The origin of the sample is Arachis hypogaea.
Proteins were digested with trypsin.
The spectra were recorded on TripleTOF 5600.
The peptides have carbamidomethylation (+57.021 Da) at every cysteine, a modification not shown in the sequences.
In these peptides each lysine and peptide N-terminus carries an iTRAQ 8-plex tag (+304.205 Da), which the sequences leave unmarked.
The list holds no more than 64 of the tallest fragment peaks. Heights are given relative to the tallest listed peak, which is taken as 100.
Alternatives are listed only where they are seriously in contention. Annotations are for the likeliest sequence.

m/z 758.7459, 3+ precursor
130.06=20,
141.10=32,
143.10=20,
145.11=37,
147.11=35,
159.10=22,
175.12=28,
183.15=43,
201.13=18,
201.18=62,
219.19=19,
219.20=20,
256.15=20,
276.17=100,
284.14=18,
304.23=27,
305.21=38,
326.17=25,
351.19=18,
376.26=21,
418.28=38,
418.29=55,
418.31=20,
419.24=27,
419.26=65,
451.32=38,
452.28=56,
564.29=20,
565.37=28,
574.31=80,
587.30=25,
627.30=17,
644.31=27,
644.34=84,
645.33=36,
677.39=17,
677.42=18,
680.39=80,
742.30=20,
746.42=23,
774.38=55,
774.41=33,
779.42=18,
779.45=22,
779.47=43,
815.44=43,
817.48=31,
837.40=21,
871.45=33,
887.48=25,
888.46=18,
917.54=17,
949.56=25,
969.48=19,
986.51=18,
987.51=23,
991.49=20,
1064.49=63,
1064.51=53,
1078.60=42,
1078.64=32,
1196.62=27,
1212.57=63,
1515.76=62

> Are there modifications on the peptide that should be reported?
Yes. To report: deamidation on N3.

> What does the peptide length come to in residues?
Peptide length = 18 residues.

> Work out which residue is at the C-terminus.
It is arginine (R).

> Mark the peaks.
[(175.12, "y1 +R"), (276.17, "y2 +T"), (587.30, "y5 +PVD"), (644.34, "y6 +G"), (871.45, "y8 +NL"), (986.51, "y9 +D"), (1196.62, "y11 +PI"), (418.29, "b1 +I"), (565.37, "b2 +F"), (680.39, "b3 +N[Deamidated]"), (779.47, "b4 +V"), (949.56, "b6 +LG"), (1078.60, "b7 +E"), (627.30, "y6-NH3"), (969.48, "y9-NH3"), (326.17, "int PID"), (305.21, "intact tag")]

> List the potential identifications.
IFN[Deamidated]VLGEPIDNLGPVDTR
Estimated probability: 0.99

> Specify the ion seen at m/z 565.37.
The signal at m/z 565.37 is annotated b2: the first 2 residues (IF), charge 1+.

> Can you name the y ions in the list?
y1, y2, y5, y6, y8, y9 and y11.

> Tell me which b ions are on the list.
b1, b2, b3, b4, b6 and b7.

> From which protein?
H(+)-transporting two-sector ATPase (Ahy_A02g008531, A0A445EF65), residues 71 to 88; it is shared, with other genes numbering 6.